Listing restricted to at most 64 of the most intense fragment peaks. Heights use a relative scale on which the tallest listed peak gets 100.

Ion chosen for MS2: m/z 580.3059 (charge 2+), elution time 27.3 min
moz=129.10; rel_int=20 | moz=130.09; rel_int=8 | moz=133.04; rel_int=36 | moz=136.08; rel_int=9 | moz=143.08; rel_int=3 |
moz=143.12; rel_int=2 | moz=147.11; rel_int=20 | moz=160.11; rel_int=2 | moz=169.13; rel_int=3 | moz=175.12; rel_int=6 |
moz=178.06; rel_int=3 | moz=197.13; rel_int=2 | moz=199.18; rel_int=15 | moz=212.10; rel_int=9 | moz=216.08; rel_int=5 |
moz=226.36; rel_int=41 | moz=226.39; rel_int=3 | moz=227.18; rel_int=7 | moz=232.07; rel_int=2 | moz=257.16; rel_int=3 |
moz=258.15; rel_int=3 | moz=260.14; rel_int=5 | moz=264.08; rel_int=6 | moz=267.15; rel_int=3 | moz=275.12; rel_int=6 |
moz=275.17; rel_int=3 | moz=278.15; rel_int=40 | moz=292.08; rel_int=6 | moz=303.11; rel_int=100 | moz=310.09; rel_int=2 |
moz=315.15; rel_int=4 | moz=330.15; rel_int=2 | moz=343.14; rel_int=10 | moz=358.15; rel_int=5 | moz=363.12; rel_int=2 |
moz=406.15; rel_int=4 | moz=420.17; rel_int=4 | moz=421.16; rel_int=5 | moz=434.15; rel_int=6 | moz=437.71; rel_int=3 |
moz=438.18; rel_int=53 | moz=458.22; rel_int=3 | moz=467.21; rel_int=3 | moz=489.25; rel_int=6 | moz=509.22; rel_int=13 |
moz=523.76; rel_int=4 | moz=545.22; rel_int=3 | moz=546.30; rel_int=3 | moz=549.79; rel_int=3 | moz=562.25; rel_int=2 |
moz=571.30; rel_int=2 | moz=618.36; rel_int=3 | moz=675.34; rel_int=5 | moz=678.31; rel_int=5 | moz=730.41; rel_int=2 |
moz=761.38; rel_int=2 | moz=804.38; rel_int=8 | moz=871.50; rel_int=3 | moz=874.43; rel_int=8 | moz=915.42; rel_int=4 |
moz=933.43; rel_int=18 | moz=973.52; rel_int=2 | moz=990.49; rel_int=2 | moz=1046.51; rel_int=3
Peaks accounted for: 175.12 is y1+, 546.30 is y4+, 675.34 is y5+, 804.38 is y6+, 933.43 is y7+, 467.21 is y7++, 1046.51 is y8+, 523.76 is y8++, 227.18 is b2+, 915.42 is y7-H2O+, 458.22 is y7-H2O++, 199.18 is a2+, 571.30 is parent-H2O++
Hits:
  LLEEENKER	highly likely, 85%
Mods: none
Theoretical neutral mass: 1158.5881 Da
Error: +7.9 ppm
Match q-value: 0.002
From protein: Mitochondrial fission factor (MFF, Q9GZY8)
Taxon: Homo sapiens
Termini: one end was not made by the enzyme
Order taken from the database: N6-E8

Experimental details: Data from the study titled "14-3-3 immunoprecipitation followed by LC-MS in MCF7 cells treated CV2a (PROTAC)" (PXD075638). Sample origin: Homo sapiens. Conditions of this sample: strain: MCF7; material: cells; extract: pan-14-3-3 immunoprecipitation. The protease here was trypsin. Acquisition: HCD on Orbitrap Exploris 480.